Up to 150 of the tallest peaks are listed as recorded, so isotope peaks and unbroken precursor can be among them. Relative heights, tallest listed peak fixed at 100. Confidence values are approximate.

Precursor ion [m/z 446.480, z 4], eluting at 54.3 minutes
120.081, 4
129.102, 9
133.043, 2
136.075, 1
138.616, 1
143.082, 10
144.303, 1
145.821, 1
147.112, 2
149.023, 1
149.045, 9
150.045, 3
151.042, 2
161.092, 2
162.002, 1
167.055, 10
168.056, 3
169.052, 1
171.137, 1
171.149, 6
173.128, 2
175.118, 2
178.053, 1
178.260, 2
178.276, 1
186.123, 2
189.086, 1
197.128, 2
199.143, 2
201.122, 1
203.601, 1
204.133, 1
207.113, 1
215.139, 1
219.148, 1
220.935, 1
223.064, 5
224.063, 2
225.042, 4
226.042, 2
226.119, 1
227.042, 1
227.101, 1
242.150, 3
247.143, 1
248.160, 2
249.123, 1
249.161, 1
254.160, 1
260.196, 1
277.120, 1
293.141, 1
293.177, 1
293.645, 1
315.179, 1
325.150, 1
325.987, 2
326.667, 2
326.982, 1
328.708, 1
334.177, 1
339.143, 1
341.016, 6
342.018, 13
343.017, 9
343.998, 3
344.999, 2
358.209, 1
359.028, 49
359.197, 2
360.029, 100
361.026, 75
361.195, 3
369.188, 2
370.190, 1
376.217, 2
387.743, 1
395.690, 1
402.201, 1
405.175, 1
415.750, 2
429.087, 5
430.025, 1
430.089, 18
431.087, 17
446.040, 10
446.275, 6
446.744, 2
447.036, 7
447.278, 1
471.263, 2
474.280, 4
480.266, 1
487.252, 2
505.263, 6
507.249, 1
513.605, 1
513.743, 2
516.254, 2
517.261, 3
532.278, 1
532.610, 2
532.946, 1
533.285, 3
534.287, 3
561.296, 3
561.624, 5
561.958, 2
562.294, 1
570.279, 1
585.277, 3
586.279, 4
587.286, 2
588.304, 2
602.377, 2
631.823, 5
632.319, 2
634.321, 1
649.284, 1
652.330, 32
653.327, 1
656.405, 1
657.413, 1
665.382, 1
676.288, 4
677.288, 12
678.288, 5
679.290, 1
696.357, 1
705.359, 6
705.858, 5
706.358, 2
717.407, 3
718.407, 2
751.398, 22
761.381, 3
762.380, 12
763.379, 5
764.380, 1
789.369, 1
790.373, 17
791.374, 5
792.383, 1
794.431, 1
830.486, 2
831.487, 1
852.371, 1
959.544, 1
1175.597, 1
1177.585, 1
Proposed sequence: TSGKFSSEELDKLWR - 0.90
Elemental formula: C79H123N21O26
Cleavages seen: 12 of 14
Protein match: Alpha-2-macroglobulin receptor-associated protein (Lrpap1, P55302)
Position in protein: 163-177
Protein's organism: Mus musculus
Measured neutral mass: 1781.891 Da
Ions assigned:
| m/z | ion |
|---|---|
| 120.081 | imm. F |
| 161.092 | a2 |
| 175.118 | y1 |
| 189.086 | b2 |
| 293.177 | y4-NH3++ |
| 361.195 | y2 |
| 415.750 | y6++ |
| 471.263 | y7-H2O++ |
| 474.280 | y3 |
| 480.266 | y7++ |
| 532.278 | y13+++ |
| 532.610 | y13+++ 13C |
| 532.946 | y13+++ 13C2 |
| 561.296 | y14+++ |
| 588.304 | y9++ |
| 602.377 | y4 |
| 631.823 | y10++ |
| 632.319 | y10++ 13C |
| 696.357 | y11-H2O++ |
| 705.359 | y11++ |
| 705.858 | y11++ 13C |
| 706.358 | y11++ 13C2 |
| 717.407 | y5 |
| 718.407 | y5 13C |
| 830.486 | y6 |
| 831.487 | y6 13C |
| 959.544 | y7 |
| 1175.597 | y9 |

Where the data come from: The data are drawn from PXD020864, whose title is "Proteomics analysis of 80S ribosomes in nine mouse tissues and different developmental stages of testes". The sample material stems from Mus musculus. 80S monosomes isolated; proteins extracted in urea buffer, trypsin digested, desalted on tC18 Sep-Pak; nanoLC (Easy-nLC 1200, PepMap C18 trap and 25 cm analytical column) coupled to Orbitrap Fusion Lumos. Conditions of this sample: material: kidney; time: adult; extract: 80S ribosome (monosome) proteins. Peptides were produced with trypsin as the protease. How were the spectra acquired? On Orbitrap Fusion Lumos, using HCD.